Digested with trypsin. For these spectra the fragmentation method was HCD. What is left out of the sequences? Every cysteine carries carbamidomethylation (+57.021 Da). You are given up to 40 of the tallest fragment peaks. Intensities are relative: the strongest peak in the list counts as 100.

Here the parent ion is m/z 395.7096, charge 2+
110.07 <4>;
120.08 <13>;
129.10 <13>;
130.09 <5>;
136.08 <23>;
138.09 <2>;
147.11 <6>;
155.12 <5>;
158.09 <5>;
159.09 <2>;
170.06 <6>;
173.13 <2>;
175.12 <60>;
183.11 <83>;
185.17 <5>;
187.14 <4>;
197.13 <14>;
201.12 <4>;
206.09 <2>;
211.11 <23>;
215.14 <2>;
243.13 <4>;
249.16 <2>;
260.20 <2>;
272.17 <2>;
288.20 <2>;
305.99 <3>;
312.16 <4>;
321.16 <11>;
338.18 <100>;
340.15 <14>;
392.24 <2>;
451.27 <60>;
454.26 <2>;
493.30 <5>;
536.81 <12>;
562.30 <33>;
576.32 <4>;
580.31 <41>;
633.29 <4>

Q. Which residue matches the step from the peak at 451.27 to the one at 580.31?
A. The interval measures 129.04 and matches glutamate (E), residue mass 129.04.

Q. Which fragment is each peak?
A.
- y1 +R, 175.12
- y2 +Y, 338.18
- y3 +L, 451.27
- y4 +E, 580.31
- b2 +[Gln->pyro-Glu]-QV, 211.11
- b3 +E, 340.15
- y1-NH3, 158.09
- y2-NH3, 321.16
- y4-H2O, 562.30
- a2, 183.11
- a3, 312.16
- int. EL-CO, 215.14
- int. EL, 243.13
- immonium Y, 136.08

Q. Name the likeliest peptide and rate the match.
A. [Gln->pyro-Glu]-QVELYR
Estimated confidence: 90%

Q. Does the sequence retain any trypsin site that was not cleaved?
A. No missed cleavages.

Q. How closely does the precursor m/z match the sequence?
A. The expected m/z is 395.7083, making the error +3.2 ppm.